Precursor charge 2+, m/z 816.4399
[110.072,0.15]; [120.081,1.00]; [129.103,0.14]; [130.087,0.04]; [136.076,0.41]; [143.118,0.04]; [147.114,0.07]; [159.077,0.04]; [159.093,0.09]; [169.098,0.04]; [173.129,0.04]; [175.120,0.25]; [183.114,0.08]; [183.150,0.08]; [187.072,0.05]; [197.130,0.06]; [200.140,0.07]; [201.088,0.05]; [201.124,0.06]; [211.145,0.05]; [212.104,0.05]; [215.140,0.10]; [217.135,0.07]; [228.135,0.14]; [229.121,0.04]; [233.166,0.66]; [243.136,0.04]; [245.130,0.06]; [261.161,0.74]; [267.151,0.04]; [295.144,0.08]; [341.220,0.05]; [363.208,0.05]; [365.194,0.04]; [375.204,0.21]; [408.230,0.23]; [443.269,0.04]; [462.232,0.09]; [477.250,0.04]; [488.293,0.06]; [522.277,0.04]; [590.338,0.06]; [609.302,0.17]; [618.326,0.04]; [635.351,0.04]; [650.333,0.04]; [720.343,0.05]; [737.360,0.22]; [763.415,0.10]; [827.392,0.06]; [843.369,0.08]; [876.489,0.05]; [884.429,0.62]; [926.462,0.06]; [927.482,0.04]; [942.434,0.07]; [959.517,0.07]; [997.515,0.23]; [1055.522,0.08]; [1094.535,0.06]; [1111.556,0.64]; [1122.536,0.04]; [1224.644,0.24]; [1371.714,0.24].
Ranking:
1) LFFINLFQFSAER (confidence 90%)
Modified residues: none
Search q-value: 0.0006
Precursor neutral mass: 1630.865 Da
Specificity: one end was not made by the enzyme
Order not shown by the fragments: L1-F2, A11-E12
Annotated peaks:
[110.072,0.15] <unknown>; [120.081,1.00] <Imm-F>; [129.103,0.14] <unknown>; [130.087,0.04] <unknown>; [136.076,0.41] <unknown>; [143.118,0.04] <unknown>; [147.114,0.07] <unknown>; [159.077,0.04] <internal SA>; [159.093,0.09] <unknown>; [169.098,0.04] <unknown>; [173.129,0.04] <unknown>; [175.120,0.25] <y1>; [183.114,0.08] <unknown>; [183.150,0.08] <unknown>; [187.072,0.05] <unknown>; [197.130,0.06] <unknown>; [200.140,0.07] <internal IN-CO>; [201.088,0.05] <internal AE>; [201.124,0.06] <unknown>; [211.145,0.05] <unknown>; [212.104,0.05] <unknown>; [215.140,0.10] <unknown>; [217.135,0.07] <unknown>; [228.135,0.14] <internal IN>; [229.121,0.04] <unknown>; [233.166,0.66] <a2>; [243.136,0.04] <unknown>; [245.130,0.06] <unknown>; [261.161,0.74] <b2>; [267.151,0.04] <internal FF-CO>; [295.144,0.08] <internal FF>; [341.220,0.05] <internal INL>; [363.208,0.05] <unknown>; [365.194,0.04] <unknown>; [375.204,0.21] <y3>; [408.230,0.23] <b3>; [443.269,0.04] <unknown>; [462.232,0.09] <y4>; [477.250,0.04] <unknown>; [488.293,0.06] <unknown>; [522.277,0.04] <internal FFIN>; [590.338,0.06] <unknown>; [609.302,0.17] <y5>; [618.326,0.04] <b5-NH3>; [635.351,0.04] <unknown>; [650.333,0.04] <unknown>; [720.343,0.05] <unknown>; [737.360,0.22] <y6>; [763.415,0.10] <unknown>; [827.392,0.06] <unknown>; [843.369,0.08] <unknown>; [876.489,0.05] <unknown>; [884.429,0.62] <y7>; [926.462,0.06] <unknown>; [927.482,0.04] <unknown>; [942.434,0.07] <unknown>; [959.517,0.07] <unknown>; [997.515,0.23] <y8>; [1055.522,0.08] <unknown>; [1094.535,0.06] <y9-NH3>; [1111.556,0.64] <y9>; [1122.536,0.04] <unknown>; [1224.644,0.24] <y10>; [1371.714,0.24] <y11>.

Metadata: The peptides come from proteins digested with trypsin. MS2 fragmentation method: HCD.